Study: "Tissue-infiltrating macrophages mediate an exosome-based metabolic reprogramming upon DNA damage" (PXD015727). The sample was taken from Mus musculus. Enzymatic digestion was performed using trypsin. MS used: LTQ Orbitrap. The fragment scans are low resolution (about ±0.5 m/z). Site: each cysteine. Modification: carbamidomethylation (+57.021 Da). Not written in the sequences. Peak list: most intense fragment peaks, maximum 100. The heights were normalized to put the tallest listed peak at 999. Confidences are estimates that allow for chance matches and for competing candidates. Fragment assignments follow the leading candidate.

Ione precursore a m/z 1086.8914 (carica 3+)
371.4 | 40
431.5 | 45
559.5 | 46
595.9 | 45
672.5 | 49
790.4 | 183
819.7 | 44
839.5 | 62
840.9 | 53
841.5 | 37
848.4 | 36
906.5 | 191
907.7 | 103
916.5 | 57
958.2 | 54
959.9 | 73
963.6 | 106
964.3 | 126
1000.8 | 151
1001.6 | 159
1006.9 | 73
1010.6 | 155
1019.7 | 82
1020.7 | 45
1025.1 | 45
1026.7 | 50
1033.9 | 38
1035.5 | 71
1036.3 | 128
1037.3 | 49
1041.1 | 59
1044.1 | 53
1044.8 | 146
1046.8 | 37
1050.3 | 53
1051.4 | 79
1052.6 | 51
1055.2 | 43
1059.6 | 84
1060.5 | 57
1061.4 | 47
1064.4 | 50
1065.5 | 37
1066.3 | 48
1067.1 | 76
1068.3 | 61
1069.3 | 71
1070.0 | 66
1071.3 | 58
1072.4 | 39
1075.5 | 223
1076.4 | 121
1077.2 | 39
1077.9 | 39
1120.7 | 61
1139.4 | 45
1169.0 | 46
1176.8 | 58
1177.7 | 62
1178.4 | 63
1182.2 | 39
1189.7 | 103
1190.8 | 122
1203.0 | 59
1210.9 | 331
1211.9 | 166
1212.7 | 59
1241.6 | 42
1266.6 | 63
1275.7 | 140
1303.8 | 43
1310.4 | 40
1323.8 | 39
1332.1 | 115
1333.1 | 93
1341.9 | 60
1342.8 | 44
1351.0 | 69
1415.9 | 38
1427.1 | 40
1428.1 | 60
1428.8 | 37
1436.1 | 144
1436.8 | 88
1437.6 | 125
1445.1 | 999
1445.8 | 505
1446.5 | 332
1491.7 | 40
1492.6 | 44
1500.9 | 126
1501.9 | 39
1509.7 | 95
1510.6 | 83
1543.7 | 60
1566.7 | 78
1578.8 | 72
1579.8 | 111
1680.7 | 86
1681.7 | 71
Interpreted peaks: 672.5 y5+, 819.7 y6+, 906.5 y7+, 1019.7 y8+, 1189.7 y10+, 1303.8 y11+, 1491.7 y13+, 1578.8 y14+, 1059.6 y19++, 1182.2 y22++, 1210.9 y23++, 1332.1 y25++, 1445.1 y27++, 963.6 y27+++, 1509.7 y28++, 371.4 b3+, 839.5 b7+, 1680.7 b16+, 840.9 b16++, 1035.5 b20++, 1120.7 b22++, 1001.6 y8-H2O+ or y18-NH3++, 1436.1 y27-H2O++ or y27-NH3++, 907.7 y7+ isotope, 1020.7 y8+ isotope, 1492.6 y13+ isotope, 1681.7 b16+ isotope
Best hit: KIEPELEGSSAVTSHDSSTNGLISFIKQQR, probability 0.99
Modified residues: none | Chemical formula: C139H228N40O50 | Precursor error: -0.1 ppm | Share of listed intensity explained: 36% | Species: Mus musculus | Measured neutral mass: 3257.652 Da | Residues whose order the peaks leave open: K1-I2, P4-E5, L6-E7, S9-A11, V12-D16, S18-T19, G21-L22, I26-R30